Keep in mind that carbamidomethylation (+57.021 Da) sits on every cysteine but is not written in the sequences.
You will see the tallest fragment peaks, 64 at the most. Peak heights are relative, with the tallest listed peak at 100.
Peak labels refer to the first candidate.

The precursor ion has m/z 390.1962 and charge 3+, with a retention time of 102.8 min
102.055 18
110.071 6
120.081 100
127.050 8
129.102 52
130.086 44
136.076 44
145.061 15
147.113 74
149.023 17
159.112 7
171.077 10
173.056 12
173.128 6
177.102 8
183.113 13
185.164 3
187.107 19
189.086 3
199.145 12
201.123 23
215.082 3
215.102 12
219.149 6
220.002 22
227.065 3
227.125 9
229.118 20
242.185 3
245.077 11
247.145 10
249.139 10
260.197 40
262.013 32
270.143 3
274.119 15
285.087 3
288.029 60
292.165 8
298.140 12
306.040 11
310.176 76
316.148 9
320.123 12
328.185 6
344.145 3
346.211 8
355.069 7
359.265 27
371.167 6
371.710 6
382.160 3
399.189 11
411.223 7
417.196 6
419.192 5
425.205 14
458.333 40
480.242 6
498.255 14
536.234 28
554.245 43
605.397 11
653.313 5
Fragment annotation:
147.113  y1+ +K
310.176  y2+ +Y
425.205  y3+ +D
554.245  y4+ +E
653.313  y5+ +V
229.118  b2+ +LD
328.185  b3+ +V
129.102  y1-H2O+
130.086  y1-NH3+
292.165  y2-H2O+
536.234  y4-H2O+
411.223  b4-H2O+
498.255  b5-H2O+
201.123  a2+
298.140  internal DVT-H2O
316.148  internal DVT
344.145  internal VED
417.196  internal TSVE
102.055  immonium E
136.076  immonium Y
Sequences that fit:
1) LDVTSVEDYK (99%)
Modified residues: none | Molecular formula: C51H81N11O20 | Calculated mass: 1167.5659 Da | Mass error: +0.7 ppm | Explained intensity: 44%

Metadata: Sample: Homo sapiens. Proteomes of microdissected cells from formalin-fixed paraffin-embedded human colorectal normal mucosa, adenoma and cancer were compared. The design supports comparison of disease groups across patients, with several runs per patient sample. Sample conditions: material: colorectal tissue, microdissected cells (FFPE); clinical group: adenoma. Digestion of the proteins employed trypsin. Peptide fragmentation: HCD.